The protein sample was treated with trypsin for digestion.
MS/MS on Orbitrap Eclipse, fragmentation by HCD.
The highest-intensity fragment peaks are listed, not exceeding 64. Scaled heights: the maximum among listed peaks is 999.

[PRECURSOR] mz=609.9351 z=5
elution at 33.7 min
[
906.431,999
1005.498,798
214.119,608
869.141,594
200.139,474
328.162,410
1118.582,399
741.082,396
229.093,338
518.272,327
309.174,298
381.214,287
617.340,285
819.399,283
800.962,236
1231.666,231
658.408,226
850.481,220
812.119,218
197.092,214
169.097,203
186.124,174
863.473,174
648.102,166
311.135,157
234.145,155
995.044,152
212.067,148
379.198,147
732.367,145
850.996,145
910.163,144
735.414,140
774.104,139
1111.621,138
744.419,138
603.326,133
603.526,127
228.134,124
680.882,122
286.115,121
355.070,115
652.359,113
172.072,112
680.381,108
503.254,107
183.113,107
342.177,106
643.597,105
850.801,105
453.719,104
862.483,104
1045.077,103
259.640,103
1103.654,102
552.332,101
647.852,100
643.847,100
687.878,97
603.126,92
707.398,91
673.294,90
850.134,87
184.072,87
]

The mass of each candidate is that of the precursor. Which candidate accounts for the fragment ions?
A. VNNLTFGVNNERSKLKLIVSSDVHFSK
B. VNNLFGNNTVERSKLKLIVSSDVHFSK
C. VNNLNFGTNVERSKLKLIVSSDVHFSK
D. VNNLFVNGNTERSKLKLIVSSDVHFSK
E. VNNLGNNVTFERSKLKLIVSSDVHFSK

Pick E, VNNLGNNVTFERSKLKLIVSSDVHFSK.

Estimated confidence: confident
Fragment matches: 906.431 y8, 1005.498 y9, 214.119 b2, 869.141 y23+++, 200.139 internal-NL-CO, 328.162 b3, 1118.582 y10, 741.082 y19+++, 229.093 internal-NN, 518.272 y4, 309.174 y5++, 381.214 y3, 617.340 y5, 819.399 y7, 1231.666 y11, 812.119 y21+++, 197.092 b2-NH3, 186.124 a2, 311.135 b3-NH3, 234.145 y2, 732.367 y6, 774.104 y20+++, 228.134 internal-NL, 680.882 y12++ iso1, 286.115 internal-GNN, 172.072 internal-GN, 680.381 y12++, 503.254 y9++, 342.177 internal-NNL, 453.719 y8++, 259.640 y4++, 707.398 y18+++, 850.134 y22+++